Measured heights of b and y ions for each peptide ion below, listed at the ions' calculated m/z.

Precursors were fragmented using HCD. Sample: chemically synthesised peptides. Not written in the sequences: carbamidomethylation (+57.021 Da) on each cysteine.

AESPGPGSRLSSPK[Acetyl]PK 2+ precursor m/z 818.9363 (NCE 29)
147.113 6 y1
201.087 10 b2
244.166 100 y2
288.119 5 b3
414.271 2 y3
511.324 13 y4
598.356 12 y5
675.380 78 y13^2+
697.357 12 b14^2+
718.896 94 y14^2+
745.884 2 b15^2+
783.418 5 y15^2+
1039.517 7 b11
1126.549 20 b12
1195.679 5 y11
1252.701 5 y12
1393.707 81 b14

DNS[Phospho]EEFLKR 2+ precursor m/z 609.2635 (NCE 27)
175.119 26 y1
230.077 20 b2
303.214 15 y2
346.708 3 y5^2+
397.076 5 b3
411.229 3 y6^2+
416.298 14 y3
494.729 12 y7^2+
551.750 100 y8^2+
563.366 29 y4
655.161 3 b5
692.409 25 y5
821.452 29 y6
988.450 6 y7

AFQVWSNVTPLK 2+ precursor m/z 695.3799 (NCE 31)
147.113 20 y1
219.113 31 b2
260.197 6 y2
347.171 74 b3
357.250 69 y3
446.240 14 b4
458.297 28 y4
557.366 4 y5
632.319 7 b5
671.409 12 y6
719.351 1 b6
758.441 49 y7
944.520 100 y8
1033.510 2 b9
1043.588 49 y9
1171.647 13 y10

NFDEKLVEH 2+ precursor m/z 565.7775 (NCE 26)
156.077 80 y1
262.119 40 b2
285.119 20 y2
377.146 10 b3
384.188 10 y3
435.222 20 y7^2+
497.272 30 y4
506.188 20 b4
508.756 40 y8^2+
625.367 20 y5
754.409 30 y6
846.436 20 b7
869.436 100 y7
975.478 40 b8

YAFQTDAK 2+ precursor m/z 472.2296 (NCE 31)
147.113 10 y1
218.150 39 y2
235.108 34 b2
333.177 18 y3
355.179 3 y6^2+
382.176 3 b3
434.225 47 y4
562.283 27 y5
709.352 100 y6
780.389 65 y7

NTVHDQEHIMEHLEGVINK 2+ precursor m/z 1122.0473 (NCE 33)
147.113 7 y1
216.098 31 b2
261.156 78 y2
374.240 58 y3
452.225 42 b4
530.330 69 y5
567.252 61 b5
659.372 41 y6
667.793 11 b11^2+
695.311 29 b6
736.323 43 b12^2+
772.456 33 y7
792.865 26 b13^2+
824.353 60 b7
857.386 32 b14^2+
885.897 100 b15^2+
909.515 37 y8
935.431 86 b16^2+
961.412 47 b8
964.968 39 y16^2+
991.973 40 b17^2+
1038.558 10 y9
1048.995 13 b18^2+
1074.496 44 b9
1169.598 45 y10
1205.537 27 b10
1282.682 14 y11
1334.579 36 b11
1419.741 13 y12
1471.638 16 b12

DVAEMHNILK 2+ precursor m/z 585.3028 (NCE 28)
147.113 33 y1
215.103 50 b2
260.197 15 y2
286.140 20 b3
378.215 6 y6^2+
415.182 13 b4
442.737 9 y7^2+
478.255 75 y8^2+
487.324 11 y4
527.789 13 y9^2+
624.383 24 y5
683.282 6 b6
755.423 40 y6
797.325 15 b7
884.466 35 y7
910.409 24 b8
955.503 100 y8
1023.493 18 b9

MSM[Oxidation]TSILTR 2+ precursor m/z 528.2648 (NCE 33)
175.119 37 y1
219.080 20 b2
276.167 16 y2
366.115 7 b3
389.251 32 y3
419.229 8 y7^2+
462.745 12 y8^2+
467.163 2 b4
502.335 24 y4
589.367 60 y5
690.414 100 y6
837.450 28 y7
924.482 36 y8

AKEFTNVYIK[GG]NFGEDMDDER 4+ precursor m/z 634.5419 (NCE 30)
175.119 25 y1
200.139 18 b2
304.162 82 y2
329.182 8 b3
333.132 8 y5^2+
346.174 14 b6^2+
395.708 14 b7^2+
419.188 30 y3
476.250 12 b4
534.215 85 y4
577.298 14 b5
624.304 13 b15^3+
665.256 57 y5
691.341 69 b6
735.302 100 y11^2+
780.283 84 y6
790.409 90 b7
791.844 52 y12^2+
873.375 38 y13^2+
909.325 27 y7
935.952 9 b15^2+
953.473 26 b8
966.347 83 y8
1066.557 10 b9
1113.415 38 y9
1227.458 57 y10
1469.596 9 y11

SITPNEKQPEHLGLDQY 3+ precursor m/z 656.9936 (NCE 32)
182.081 83 y1
201.123 100 b2
302.171 33 b3
310.140 7 y2
399.224 6 b4
425.167 3 y3
595.272 1 y5
631.312 11 b11^2+
642.309 2 b6
664.336 6 y11^2+
687.854 4 b12^2+
708.356 5 y6
716.365 7 b13^2+
770.404 2 b7
772.907 4 b14^2+
785.878 7 y13^2+
830.420 24 b15^2+
834.405 13 y14^2+
845.415 5 y7
884.929 13 y15^2+
894.450 10 b16^2+
898.463 4 b8
974.458 1 y8
1071.510 11 y9
1124.558 3 b10
1261.617 3 b11
1327.664 1 y11

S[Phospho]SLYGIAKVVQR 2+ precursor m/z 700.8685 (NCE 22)
175.119 11 y1
303.178 10 y2
402.246 17 y3
435.780 6 y8^2+
501.314 18 y4
517.311 28 y9^2+
531.185 10 b4
573.853 69 y10^2+
629.409 18 y5
700.446 100 y6
813.531 7 y7
870.552 34 y8
999.491 6 b9
1033.615 7 y9
1098.559 6 b10

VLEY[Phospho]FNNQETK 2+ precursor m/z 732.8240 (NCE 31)
147.113 18 y1
213.160 98 b2
248.160 35 y2
342.202 25 b3
377.203 19 y3
505.262 18 y4
585.232 20 b4
619.305 39 y5
626.748 15 y9^2+
683.290 44 y10^2+
733.348 67 y6
846.343 7 b6
880.416 85 y7
960.386 2 b7
1123.446 92 y8
1252.488 100 y9
1365.572 12 y10

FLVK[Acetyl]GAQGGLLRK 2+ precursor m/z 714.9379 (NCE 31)
147.113 5 y1
261.160 52 b2
303.214 3 y2
360.228 9 b3
416.298 2 y3
530.334 5 b4
535.327 41 y10^2+
584.862 50 y11^2+
586.404 2 y5
587.355 2 b5
641.404 11 y12^2+
641.885 2 b12^2+
643.425 19 y6
658.392 2 b6
771.484 21 y7
842.521 16 y8
899.542 100 y9
1069.648 61 y10
1168.716 36 y11